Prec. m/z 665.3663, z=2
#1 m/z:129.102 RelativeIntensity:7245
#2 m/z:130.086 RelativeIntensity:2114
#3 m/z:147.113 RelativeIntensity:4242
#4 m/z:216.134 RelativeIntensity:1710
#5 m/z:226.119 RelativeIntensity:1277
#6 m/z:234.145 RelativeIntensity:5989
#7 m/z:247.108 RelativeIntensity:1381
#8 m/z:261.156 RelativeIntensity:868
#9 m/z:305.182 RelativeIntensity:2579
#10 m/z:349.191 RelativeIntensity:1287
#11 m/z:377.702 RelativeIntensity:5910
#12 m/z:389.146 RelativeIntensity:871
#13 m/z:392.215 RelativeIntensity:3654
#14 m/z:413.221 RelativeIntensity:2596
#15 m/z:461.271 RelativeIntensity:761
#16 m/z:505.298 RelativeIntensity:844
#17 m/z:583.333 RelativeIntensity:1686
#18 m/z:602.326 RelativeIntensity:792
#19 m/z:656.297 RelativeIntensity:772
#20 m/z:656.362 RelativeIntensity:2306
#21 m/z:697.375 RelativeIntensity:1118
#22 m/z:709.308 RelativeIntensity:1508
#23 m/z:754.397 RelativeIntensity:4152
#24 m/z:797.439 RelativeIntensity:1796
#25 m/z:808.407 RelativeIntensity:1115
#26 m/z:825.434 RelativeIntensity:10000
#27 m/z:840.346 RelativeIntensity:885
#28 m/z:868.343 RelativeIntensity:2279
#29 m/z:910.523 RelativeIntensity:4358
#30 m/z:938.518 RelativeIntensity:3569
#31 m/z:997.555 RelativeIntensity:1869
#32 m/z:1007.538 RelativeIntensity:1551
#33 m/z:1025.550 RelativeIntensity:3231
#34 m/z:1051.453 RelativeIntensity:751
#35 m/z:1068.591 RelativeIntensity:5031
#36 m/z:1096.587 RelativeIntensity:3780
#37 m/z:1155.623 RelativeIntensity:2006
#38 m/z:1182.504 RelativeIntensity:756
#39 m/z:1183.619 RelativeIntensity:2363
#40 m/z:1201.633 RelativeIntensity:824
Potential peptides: no peptide assigned
Precursor neutral mass: 1328.718 Da

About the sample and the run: This one is from Borreliella burgdorferi.